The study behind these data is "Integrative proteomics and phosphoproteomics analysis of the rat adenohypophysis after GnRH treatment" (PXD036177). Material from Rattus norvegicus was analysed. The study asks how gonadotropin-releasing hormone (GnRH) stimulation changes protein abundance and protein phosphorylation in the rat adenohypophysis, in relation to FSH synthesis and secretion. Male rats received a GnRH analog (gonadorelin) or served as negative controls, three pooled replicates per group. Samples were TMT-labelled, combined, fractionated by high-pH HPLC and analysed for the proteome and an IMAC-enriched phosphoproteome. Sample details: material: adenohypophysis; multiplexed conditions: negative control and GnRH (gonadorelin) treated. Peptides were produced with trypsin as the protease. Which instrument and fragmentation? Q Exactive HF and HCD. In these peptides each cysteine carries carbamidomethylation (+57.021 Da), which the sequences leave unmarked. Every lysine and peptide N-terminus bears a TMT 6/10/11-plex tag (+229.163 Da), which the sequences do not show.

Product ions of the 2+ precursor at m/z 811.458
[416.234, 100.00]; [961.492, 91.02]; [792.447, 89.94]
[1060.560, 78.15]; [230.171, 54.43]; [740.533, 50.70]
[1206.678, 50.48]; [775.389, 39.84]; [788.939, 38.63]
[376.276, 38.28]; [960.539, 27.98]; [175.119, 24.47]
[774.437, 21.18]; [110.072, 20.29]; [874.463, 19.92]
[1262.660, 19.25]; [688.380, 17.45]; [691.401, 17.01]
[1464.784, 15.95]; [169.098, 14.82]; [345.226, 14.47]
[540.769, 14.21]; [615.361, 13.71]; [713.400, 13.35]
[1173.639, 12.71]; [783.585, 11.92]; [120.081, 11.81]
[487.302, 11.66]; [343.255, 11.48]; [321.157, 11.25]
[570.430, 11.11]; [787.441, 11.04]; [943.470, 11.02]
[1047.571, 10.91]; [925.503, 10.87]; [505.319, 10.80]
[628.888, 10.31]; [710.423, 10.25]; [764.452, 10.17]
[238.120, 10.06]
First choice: ADPALCFLEK
Est. probability: 90%
Calculated monoisotopic mass: 1620.8951 Da
Matched intensity: 26%
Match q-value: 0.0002
Stretches of unproven order: A1-D2, P3-L5, C6-L8
Annotated peaks:
120.081: Imm-F
230.171: whole tag
376.276: y1
416.234: b2
505.319: y2
925.503: y5
1206.678: y8